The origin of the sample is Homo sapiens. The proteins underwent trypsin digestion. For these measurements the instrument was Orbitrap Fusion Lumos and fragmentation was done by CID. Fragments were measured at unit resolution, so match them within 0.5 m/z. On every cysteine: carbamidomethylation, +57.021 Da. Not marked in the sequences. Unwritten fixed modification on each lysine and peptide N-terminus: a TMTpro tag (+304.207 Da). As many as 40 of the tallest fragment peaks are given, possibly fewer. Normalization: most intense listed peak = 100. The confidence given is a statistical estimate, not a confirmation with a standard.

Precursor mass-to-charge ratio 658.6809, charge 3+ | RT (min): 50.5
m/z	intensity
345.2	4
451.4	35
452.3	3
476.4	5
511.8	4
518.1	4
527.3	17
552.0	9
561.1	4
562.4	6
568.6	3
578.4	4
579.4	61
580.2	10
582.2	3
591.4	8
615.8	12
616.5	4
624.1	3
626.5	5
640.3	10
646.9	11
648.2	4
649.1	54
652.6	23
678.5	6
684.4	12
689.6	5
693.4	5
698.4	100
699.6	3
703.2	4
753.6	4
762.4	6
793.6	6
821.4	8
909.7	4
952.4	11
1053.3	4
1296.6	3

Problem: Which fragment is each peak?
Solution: y1+ 451.4, y2+ 579.4, y3+ 678.5, y4+ 793.6, y6++ 511.8, b3+ 693.4, b4+ 821.4, b5+ 952.4, b6++ 527.3, b7++ 591.4, b8+ 1296.6, b8++ 649.1, b9++ 698.4, y2-NH3+ 562.4, b10-H2O++ 753.6, precursor-H2O+++ 652.6, y2+ iso1 580.2

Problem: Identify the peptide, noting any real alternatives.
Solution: ECVQMTQDVQK
Confidence: near certain

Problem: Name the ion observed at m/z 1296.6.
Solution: m/z 1296.6 is assigned as b8+, that is, the first 8 residues (ECVQMTQD), charge 1+.

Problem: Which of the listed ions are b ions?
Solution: b3, b4, b5, b6, b7, b8 and b9.

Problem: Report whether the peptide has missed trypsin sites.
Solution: There are none.